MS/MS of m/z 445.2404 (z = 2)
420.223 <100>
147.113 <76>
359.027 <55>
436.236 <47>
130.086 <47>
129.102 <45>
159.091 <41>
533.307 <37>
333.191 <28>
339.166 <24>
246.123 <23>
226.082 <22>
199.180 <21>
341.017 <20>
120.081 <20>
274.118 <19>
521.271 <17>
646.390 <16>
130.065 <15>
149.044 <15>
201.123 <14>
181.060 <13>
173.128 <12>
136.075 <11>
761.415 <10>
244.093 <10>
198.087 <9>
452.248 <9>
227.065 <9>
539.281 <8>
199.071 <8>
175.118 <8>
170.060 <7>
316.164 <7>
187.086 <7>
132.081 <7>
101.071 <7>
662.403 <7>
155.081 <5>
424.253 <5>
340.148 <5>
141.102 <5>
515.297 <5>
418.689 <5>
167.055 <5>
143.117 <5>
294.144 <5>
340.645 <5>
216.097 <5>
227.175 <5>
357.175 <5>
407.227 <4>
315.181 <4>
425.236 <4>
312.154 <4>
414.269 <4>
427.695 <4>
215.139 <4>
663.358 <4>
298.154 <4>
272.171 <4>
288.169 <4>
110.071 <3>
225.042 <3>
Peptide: QDLISWK, medium or QDLLSWK, very low
I/L variants: identical fragment masses.
Observed mass: 888.466 Da
Peaks accounted for under the best match: y1 +K at 147.11, y2 +W at 333.19, y3 +S at 420.22, y4 +I at 533.31, y5 +L at 646.39, y6 +D at 761.42, b2 +QD at 244.09, b3 +L at 357.18, y1-H2O at 129.10, y1-NH3 at 130.09, y2-H2O at 315.18, y2-NH3 at 316.16, y4-H2O at 515.30, b2-H2O at 226.08, b2-NH3 at 227.07, b3-H2O at 339.17, b3-NH3 at 340.15, b4-H2O at 452.25, b5-H2O at 539.28, a1 at 101.07, a2 at 216.10, prec-H2O^2 at 436.24, int(IS-CO) at 173.13, int(LI-CO) at 199.18, int(IS) at 201.12, int(LI) at 227.18, int(SW-CO) at 246.12, int(SW) at 274.12, immonium W at 159.09

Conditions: The study asks how loss of mitochondrial tRNA and ribosomal protein genes has reshaped the mitochondrial translation machinery, by comparing proteomes of purified mitochondria, purified chloroplasts and total leaf tissue across flowering plants with different mitochondrial gene content. Two biological replicates were taken per species and sample type. This subset holds the Arabidopsis thaliana purified chloroplast replicates. Recorded for this sample: organism: Arabidopsis thaliana; strain: Col-0; material: purified chloroplasts from rosette leaves; time: about 9 weeks after sowing; medium: potting mix, short day (10 h light); extract: PreOmics iST lysis, S-trap tryptic digest. Peptides were generated by digestion with trypsin. The peptide ions were fragmented by HCD; the mass spectrometer was Q Exactive HF.